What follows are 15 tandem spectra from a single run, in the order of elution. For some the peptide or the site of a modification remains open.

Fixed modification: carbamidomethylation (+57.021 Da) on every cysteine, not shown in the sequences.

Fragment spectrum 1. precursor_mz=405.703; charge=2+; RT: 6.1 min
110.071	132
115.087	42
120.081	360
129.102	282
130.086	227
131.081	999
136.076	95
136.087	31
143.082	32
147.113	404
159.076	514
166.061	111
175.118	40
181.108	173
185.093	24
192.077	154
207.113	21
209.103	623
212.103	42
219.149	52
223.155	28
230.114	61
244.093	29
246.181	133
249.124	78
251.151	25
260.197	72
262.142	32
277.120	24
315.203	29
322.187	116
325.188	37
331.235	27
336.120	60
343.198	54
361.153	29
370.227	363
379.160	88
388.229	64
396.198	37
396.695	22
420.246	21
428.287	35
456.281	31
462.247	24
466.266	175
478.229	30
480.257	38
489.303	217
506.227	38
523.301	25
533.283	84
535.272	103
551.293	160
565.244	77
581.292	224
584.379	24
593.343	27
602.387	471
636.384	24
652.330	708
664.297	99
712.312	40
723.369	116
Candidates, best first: no reliable match
Measured neutral mass: 809.391 Da
A peptide near this m/z would explain some peaks: AHLGTALK/2 at m/z 405.75, with 147.113 y1+ | 209.103 b2+ | 260.197 y2+ | 322.187 b3+ | 331.235 y3+ | 480.257 b5+ | 489.303 y5+ | 551.293 b6+ | 602.387 y6+

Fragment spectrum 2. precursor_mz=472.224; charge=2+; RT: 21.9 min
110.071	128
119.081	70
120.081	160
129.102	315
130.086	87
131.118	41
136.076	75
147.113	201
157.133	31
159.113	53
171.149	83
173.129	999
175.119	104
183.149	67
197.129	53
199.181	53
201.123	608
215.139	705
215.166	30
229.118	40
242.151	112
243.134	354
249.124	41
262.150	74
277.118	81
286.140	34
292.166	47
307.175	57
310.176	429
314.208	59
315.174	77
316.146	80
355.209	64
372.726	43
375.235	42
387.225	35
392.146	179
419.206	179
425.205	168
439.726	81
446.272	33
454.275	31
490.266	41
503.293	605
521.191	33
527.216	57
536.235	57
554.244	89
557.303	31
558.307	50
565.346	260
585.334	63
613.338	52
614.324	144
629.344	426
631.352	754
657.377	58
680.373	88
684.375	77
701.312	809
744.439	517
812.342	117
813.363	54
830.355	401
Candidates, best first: {"LEFEDYK": "98%"}
Mods: none; Elemental formula: C44H62N8O15; Measured neutral mass: 942.433 Da
Peak identities:
110.071	128	?
119.081	70	?
120.081	160	imm. F
129.102	315	y1-H2O+
130.086	87	y1-NH3+
131.118	41	?
136.076	75	imm. Y
147.113	201	y1+
157.133	31	?
159.113	53	?
171.149	83	?
173.129	999	?
175.119	104	?
183.149	67	?
197.129	53	?
199.181	53	?
201.123	608	?
215.139	705	a2+
215.166	30	?
229.118	40	?
242.151	112	?
243.134	354	b2+
249.124	41	?
262.150	74	?
277.118	81	?
286.140	34	?
292.166	47	y2-H2O+
307.175	57	?
310.176	429	y2+
314.208	59	?
315.174	77	?
316.146	80	?
355.209	64	?
372.726	43	?
375.235	42	?
387.225	35	?
392.146	179	int. FED
419.206	179	?
425.205	168	y3+
439.726	81	?
446.272	33	?
454.275	31	?
490.266	41	?
503.293	605	?
521.191	33	int. EFED
527.216	57	?
536.235	57	y4-H2O+
554.244	89	y4+
557.303	31	?
558.307	50	?
565.346	260	?
585.334	63	?
613.338	52	?
614.324	144	?
629.344	426	?
631.352	754	?
657.377	58	?
680.373	88	?
684.375	77	?
701.312	809	y5+
744.439	517	?
812.342	117	y6-H2O+
813.363	54	?
830.355	401	y6+

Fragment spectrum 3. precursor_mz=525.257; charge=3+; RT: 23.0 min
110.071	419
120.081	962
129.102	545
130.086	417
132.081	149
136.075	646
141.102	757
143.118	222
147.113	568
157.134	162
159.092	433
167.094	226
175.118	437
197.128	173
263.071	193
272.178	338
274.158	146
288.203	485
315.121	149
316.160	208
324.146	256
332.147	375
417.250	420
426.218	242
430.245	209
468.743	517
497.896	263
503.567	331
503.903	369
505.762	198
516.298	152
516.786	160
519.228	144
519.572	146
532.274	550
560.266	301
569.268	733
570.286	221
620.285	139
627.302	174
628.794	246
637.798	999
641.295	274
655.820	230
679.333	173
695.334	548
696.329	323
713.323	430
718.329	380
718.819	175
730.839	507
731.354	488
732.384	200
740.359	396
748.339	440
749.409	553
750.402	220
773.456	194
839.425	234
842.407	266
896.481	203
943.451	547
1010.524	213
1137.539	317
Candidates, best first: unassigned
Measured neutral mass: 1572.749 Da

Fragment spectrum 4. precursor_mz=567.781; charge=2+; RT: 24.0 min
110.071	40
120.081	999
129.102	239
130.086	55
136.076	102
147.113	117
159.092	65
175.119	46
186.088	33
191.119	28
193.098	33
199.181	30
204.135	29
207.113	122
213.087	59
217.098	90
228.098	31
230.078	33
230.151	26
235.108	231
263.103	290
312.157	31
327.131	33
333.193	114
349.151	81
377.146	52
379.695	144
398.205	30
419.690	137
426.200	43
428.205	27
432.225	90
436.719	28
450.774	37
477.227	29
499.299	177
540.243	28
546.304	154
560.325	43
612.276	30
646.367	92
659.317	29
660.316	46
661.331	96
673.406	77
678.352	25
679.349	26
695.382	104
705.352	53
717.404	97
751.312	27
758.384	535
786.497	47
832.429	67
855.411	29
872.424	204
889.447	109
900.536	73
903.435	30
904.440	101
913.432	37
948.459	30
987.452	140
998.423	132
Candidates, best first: {"GSTGDAFPNIR": "95%"}
Mods: none; Elemental formula: C48H75N15O17; Measured neutral mass: 1133.547 Da
Peak identities:
110.071	40	?
120.081	999	imm. F
129.102	239	?
130.086	55	?
136.076	102	?
147.113	117	?
159.092	65	?
175.119	46	y1+
186.088	33	?
191.119	28	?
193.098	33	?
199.181	30	?
204.135	29	?
207.113	122	?
213.087	59	?
217.098	90	?
228.098	31	b3-H2O+
230.078	33	?
230.151	26	?
235.108	231	?
263.103	290	?
312.157	31	?
327.131	33	?
333.193	114	?
349.151	81	?
377.146	52	?
379.695	144	?
398.205	30	?
419.690	137	?
426.200	43	?
428.205	27	?
432.225	90	?
436.719	28	y8-NH3++
450.774	37	?
477.227	29	?
499.299	177	y4+
540.243	28	?
546.304	154	?
560.325	43	?
612.276	30	?
646.367	92	y5+
659.317	29	?
660.316	46	?
661.331	96	?
673.406	77	?
678.352	25	?
679.349	26	?
695.382	104	?
705.352	53	?
717.404	97	y6+
751.312	27	?
758.384	535	?
786.497	47	?
832.429	67	y7+
855.411	29	?
872.424	204	y8-NH3+
889.447	109	y8+
900.536	73	?
903.435	30	?
904.440	101	?
913.432	37	?
948.459	30	?
987.452	140	?
998.423	132	?
Probable second peptide in the scan: FDNPDGGVWK/2 at m/z 567.76, with 147.113 y1+ | 263.103 b2+ | 333.193 y2+ | 377.146 b3+ | 546.304 y5+ | 661.331 y6+ | 758.384 y7+ | 987.452 y9+

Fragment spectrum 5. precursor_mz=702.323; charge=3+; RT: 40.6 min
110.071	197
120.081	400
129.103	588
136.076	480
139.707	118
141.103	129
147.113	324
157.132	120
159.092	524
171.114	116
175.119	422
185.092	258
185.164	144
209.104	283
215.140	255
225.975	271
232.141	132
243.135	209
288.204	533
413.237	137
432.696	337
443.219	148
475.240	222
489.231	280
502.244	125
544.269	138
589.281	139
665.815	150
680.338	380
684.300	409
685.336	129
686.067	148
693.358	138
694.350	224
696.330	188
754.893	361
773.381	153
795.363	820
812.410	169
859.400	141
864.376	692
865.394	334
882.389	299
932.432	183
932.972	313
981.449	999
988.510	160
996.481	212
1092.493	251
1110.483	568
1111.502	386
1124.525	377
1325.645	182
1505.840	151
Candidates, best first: {"AHSETTGPTLEWDNYDLR": "99%"}
Mods: none; Elemental formula: C91H133N25O33; Measured neutral mass: 2103.947 Da
Peak identities:
110.071	197	imm. H
120.081	400	?
129.103	588	?
136.076	480	imm. Y
139.707	118	?
141.103	129	?
147.113	324	?
157.132	120	?
159.092	524	imm. W
171.114	116	?
175.119	422	y1+
185.092	258	?
185.164	144	?
209.104	283	b2+
215.140	255	int. TL
225.975	271	?
232.141	132	?
243.135	209	int. LE
288.204	533	y2+
413.237	137	?
432.696	337	b9-H2O++
443.219	148	?
475.240	222	?
489.231	280	b10-H2O++
502.244	125	?
544.269	138	?
589.281	139	?
665.815	150	?
680.338	380	y5+
684.300	409	b7+
685.336	129	?
686.067	148	?
693.358	138	?
694.350	224	?
696.330	188	precursor-H2O+++
754.893	361	?
773.381	153	?
795.363	820	y6+
812.410	169	?
859.400	141	?
864.376	692	b9-H2O+
865.394	334	?
882.389	299	b9+
932.432	183	?
932.972	313	?
981.449	999	y7+
988.510	160	?
996.481	212	?
1092.493	251	y8-H2O+
1110.483	568	y8+
1111.502	386	?
1124.525	377	b11+
1325.645	182	?
1505.840	151	?

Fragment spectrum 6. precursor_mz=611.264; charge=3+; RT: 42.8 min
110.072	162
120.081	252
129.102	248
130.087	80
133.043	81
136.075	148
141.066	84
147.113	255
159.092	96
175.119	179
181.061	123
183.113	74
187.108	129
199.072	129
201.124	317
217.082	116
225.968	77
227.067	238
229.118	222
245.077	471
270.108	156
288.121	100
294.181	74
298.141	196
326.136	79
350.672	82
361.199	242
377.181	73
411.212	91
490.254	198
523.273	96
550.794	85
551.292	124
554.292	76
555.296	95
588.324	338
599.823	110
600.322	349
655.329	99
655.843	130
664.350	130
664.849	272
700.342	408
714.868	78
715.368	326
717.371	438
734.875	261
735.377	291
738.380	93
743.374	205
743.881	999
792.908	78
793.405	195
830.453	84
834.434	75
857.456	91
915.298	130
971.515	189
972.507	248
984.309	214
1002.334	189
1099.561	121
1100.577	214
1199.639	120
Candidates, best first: {"SDDDHTEDSLENLWR": "95%"}
Mods: none; Elemental formula: C75H110N22O32; Measured neutral mass: 1830.770 Da
Peak identities:
110.072	162	imm. H
120.081	252	?
129.102	248	?
130.087	80	?
133.043	81	?
136.075	148	?
141.066	84	?
147.113	255	?
159.092	96	imm. W
175.119	179	y1+
181.061	123	?
183.113	74	?
187.108	129	?
199.072	129	?
201.124	317	?
217.082	116	?
225.968	77	?
227.067	238	?
229.118	222	?
245.077	471	?
270.108	156	?
288.121	100	?
294.181	74	?
298.141	196	?
326.136	79	?
350.672	82	y5-NH3++
361.199	242	y2+
377.181	73	?
411.212	91	?
490.254	198	?
523.273	96	?
550.794	85	?
551.292	124	?
554.292	76	?
555.296	95	?
588.324	338	y4+
599.823	110	?
600.322	349	?
655.329	99	?
655.843	130	?
664.350	130	?
664.849	272	?
700.342	408	y11++
714.868	78	?
715.368	326	?
717.371	438	y5+
734.875	261	?
735.377	291	?
738.380	93	?
743.374	205	?
743.881	999	?
792.908	78	?
793.405	195	?
830.453	84	y6+
834.434	75	?
857.456	91	?
915.298	130	b8+
971.515	189	?
972.507	248	?
984.309	214	b9-H2O+
1002.334	189	b9+
1099.561	121	?
1100.577	214	?
1199.639	120	?

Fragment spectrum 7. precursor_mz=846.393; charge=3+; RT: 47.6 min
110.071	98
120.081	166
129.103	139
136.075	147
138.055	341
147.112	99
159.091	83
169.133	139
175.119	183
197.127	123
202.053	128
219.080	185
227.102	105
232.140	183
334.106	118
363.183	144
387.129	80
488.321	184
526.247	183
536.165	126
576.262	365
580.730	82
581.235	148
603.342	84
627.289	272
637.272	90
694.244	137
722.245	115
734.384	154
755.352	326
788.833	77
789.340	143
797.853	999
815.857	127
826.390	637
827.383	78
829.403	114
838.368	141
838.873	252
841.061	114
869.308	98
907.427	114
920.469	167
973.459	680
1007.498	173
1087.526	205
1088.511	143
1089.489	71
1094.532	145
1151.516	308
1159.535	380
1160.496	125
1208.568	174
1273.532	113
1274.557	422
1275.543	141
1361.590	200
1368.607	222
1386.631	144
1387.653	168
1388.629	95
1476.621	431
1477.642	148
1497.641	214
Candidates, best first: {"LQECCGHGFALIPM[Oxidation]TLTCQER": "30%"}
Measured neutral mass: 2536.157 Da
Peak identities:
110.071	98	imm. H
120.081	166	imm. F
129.103	139	?
136.075	147	?
138.055	341	?
147.112	99	?
159.091	83	?
169.133	139	?
175.119	183	y1+
197.127	123	?
202.053	128	?
219.080	185	?
227.102	105	?
232.140	183	?
334.106	118	?
363.183	144	?
387.129	80	?
488.321	184	?
526.247	183	?
536.165	126	?
576.262	365	y9++
580.730	82	b10++
581.235	148	?
603.342	84	?
627.289	272	?
637.272	90	b11++
694.244	137	?
722.245	115	?
734.384	154	?
755.352	326	?
788.833	77	?
789.340	143	?
797.853	999	?
815.857	127	b14++
826.390	637	?
827.383	78	?
829.403	114	?
838.368	141	?
838.873	252	?
841.061	114	?
869.308	98	?
907.427	114	y7+
920.469	167	?
973.459	680	b17++
1007.498	173	?
1087.526	205	?
1088.511	143	?
1089.489	71	?
1094.532	145	?
1151.516	308	y9+
1159.535	380	?
1160.496	125	?
1208.568	174	?
1273.532	113	b11+
1274.557	422	?
1275.543	141	?
1361.590	200	?
1368.607	222	b12-H2O+
1386.631	144	b12+
1387.653	168	?
1388.629	95	?
1476.621	431	?
1477.642	148	?
1497.641	214	?

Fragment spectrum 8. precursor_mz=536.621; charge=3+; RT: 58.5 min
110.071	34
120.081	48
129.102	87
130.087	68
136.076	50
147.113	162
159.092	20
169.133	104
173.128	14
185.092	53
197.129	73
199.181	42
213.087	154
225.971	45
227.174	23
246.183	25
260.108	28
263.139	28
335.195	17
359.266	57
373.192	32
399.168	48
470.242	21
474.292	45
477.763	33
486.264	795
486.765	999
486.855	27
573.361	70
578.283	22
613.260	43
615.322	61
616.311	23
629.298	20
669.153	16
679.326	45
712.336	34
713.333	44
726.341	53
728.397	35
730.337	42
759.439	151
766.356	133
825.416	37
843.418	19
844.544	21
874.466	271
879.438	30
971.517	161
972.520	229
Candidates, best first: unknown
Measured neutral mass: 1606.841 Da
A peptide near this m/z would explain some peaks: VPDWVDLVK/2 at m/z 535.80, with 147.113 y1+ | 197.129 b2+ | 246.183 y2+ | 359.266 y3+ | 474.292 y4+ | 573.361 y5+ | 759.439 y6+ | 825.416 b7+ | 874.466 y7+ | 971.517 y8+

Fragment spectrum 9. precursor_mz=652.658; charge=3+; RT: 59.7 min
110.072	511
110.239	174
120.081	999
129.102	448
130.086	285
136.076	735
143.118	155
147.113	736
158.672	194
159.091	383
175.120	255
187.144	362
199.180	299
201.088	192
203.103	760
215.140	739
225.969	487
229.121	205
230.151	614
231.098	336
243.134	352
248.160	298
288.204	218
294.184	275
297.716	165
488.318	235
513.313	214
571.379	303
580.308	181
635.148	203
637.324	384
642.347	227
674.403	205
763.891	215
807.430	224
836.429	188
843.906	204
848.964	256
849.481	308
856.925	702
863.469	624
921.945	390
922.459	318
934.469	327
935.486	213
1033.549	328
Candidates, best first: unidentified
Measured neutral mass: 1954.952 Da

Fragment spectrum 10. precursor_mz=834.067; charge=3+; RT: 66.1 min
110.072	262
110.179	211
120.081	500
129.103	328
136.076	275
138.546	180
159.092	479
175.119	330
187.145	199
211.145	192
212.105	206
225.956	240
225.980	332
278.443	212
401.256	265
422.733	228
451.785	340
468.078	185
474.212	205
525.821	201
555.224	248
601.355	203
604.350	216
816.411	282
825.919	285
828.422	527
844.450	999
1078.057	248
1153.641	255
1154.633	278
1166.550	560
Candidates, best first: unassigned
Measured neutral mass: 2499.179 Da

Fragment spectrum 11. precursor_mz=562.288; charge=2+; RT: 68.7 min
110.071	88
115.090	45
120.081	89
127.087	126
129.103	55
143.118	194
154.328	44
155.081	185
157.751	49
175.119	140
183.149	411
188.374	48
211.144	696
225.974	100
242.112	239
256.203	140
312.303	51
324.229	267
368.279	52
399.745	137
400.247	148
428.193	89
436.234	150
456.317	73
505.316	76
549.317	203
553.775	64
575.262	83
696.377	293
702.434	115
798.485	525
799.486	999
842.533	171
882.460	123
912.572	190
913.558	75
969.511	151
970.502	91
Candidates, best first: no confident match
Measured neutral mass: 1122.561 Da

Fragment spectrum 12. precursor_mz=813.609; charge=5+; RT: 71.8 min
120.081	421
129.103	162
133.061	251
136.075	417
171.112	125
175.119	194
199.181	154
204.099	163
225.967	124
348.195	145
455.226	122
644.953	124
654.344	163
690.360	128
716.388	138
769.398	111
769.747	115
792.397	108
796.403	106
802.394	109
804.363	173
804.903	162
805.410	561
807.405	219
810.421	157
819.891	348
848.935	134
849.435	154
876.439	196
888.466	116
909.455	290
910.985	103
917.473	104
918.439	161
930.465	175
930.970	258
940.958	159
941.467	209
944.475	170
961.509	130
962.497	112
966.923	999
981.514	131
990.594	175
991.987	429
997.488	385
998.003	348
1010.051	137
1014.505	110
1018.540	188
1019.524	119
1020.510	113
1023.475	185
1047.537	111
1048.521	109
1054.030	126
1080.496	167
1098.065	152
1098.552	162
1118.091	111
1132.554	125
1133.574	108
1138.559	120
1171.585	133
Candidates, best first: {"LPKPEAVAALLQGFGPDSLNLPTQAAEDQEEEQQHHR": "50%"}
Measured neutral mass: 4063.009 Da
Peak identities:
120.081	421	imm. F
129.103	162	?
133.061	251	?
136.075	417	?
171.112	125	?
175.119	194	y1+
199.181	154	?
204.099	163	?
225.967	124	?
348.195	145	?
455.226	122	?
644.953	124	y16+++
654.344	163	?
690.360	128	?
716.388	138	?
769.398	111	?
769.747	115	?
792.397	108	?
796.403	106	?
802.394	109	?
804.363	173	?
804.903	162	?
805.410	561	?
807.405	219	?
810.421	157	?
819.891	348	?
848.935	134	?
849.435	154	?
876.439	196	?
888.466	116	?
909.455	290	?
910.985	103	?
917.473	104	?
918.439	161	?
930.465	175	?
930.970	258	?
940.958	159	?
941.467	209	?
944.475	170	?
961.509	130	?
962.497	112	?
966.923	999	y16++
981.514	131	?
990.594	175	b10+
991.987	429	?
997.488	385	?
998.003	348	?
1010.051	137	b20++
1014.505	110	?
1018.540	188	?
1019.524	119	?
1020.510	113	?
1023.475	185	y17++
1047.537	111	?
1048.521	109	?
1054.030	126	?
1080.496	167	y18++
1098.065	152	?
1098.552	162	?
1118.091	111	?
1132.554	125	?
1133.574	108	?
1138.559	120	?
1171.585	133	?

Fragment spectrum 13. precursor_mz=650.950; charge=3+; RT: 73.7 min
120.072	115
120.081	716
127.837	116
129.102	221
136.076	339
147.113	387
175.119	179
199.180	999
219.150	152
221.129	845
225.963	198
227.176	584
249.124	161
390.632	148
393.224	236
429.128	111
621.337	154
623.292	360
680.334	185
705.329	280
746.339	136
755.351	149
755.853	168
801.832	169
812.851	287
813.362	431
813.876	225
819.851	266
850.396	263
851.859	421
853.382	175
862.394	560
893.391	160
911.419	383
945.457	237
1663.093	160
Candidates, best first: no reliable match
Measured neutral mass: 1949.828 Da

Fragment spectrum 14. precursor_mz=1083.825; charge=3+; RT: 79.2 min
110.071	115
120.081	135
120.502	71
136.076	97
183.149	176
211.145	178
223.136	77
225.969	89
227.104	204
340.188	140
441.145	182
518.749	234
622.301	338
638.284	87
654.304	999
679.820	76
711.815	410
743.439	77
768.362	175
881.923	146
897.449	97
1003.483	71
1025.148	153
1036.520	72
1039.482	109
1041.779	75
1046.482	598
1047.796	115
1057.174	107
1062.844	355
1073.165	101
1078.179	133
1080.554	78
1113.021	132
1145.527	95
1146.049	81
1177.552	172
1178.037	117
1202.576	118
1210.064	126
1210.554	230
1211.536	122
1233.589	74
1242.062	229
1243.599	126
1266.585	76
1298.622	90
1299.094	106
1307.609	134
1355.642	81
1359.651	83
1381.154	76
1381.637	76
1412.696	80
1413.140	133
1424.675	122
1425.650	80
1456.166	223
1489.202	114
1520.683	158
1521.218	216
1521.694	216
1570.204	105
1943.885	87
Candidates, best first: unassigned
Measured neutral mass: 3248.453 Da

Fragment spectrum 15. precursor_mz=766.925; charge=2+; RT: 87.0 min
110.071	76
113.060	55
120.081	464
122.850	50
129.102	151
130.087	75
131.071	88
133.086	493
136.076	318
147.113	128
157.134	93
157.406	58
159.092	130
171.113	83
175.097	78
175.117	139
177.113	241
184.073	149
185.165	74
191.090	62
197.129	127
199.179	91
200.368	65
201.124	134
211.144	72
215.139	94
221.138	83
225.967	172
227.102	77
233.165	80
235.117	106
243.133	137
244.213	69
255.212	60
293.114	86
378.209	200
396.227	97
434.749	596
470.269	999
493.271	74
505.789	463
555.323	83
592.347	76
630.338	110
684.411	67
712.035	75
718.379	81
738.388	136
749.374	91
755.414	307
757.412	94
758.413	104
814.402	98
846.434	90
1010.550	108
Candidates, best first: unassigned
Measured neutral mass: 1531.835 Da

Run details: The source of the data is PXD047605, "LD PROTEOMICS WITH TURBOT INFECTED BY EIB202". Sample species: Scophthalmus maximus. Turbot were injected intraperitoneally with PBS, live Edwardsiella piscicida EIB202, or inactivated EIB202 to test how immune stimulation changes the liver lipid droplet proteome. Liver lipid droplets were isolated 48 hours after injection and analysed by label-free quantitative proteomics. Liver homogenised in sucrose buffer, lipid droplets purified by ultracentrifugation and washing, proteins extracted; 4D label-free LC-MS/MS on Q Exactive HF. Recorded for this sample: material: liver lipid droplets; time: 48 hours post-injection; treatment: PBS injection (control). The proteins underwent trypsin digestion. Acquired on Q Exactive HF with HCD.